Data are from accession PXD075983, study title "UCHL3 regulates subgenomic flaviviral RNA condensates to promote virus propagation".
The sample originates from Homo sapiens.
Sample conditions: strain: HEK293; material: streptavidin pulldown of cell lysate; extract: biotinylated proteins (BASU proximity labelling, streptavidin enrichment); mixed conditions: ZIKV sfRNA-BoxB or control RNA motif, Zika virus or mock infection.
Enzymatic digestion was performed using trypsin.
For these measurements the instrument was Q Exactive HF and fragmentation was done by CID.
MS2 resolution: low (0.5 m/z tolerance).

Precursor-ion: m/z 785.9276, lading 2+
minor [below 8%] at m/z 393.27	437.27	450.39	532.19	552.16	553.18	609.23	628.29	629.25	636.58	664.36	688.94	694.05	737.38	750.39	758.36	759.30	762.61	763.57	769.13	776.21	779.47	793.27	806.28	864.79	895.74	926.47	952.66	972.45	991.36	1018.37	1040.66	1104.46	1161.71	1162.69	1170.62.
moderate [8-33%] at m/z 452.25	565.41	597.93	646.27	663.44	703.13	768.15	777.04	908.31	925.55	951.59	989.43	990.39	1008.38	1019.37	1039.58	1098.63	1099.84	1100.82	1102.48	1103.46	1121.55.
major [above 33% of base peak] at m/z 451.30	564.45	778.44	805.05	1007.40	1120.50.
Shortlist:
- ALDTMNFDVIK[+304.2071] (confidence 99%)
Chemical formula: C64[13C]7H116N14[15N]2O21S; Monoisotopic mass: 1569.8397 Da; Precursor mass error: +0.6 ppm; Backbone bonds with an ion: 8 of 10; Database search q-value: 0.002; Observed mass: 1569.841 Da; Order not fixed by the main ion series: L2-T4
Peak annotations:
451.30,y1
452.25,y1 isotope
532.19,b5
564.45,y2
565.41,y2 isotope
628.29,b6-18
629.25,b6-17
646.27,b6
663.44,y3
664.36,y3 isotope
750.39,y10^2
776.21,b7-17
777.04,parent-18^2
778.44,y4
779.47,y4 isotope
793.27,b7
908.31,b8
925.55,y5
926.47,y5 isotope
989.43,b9-18
990.39,b9-17
991.36,b9-17 isotope
1007.40,b9
1008.38,b9 isotope
1039.58,y6
1040.66,y6 isotope
1102.48,b10-18
1120.50,b10
1121.55,b10 isotope
1170.62,y7